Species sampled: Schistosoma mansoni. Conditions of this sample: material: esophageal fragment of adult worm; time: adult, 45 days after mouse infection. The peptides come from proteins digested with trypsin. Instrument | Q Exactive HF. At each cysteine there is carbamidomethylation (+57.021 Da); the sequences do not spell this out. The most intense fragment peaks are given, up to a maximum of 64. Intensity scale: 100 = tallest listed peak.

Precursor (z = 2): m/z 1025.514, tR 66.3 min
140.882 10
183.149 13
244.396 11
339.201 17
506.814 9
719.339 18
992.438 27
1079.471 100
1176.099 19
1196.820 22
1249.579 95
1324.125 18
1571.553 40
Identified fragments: 719.339 y5; 992.438 y8; 1079.471 y9; 1249.579 y11; 339.201 internal PLQ
Likeliest peptide: VLYSPLQGISGTDETQWR (confidence 0.60) / something unlisted (confidence 0.40)
Neutral mass: 2049.013 Da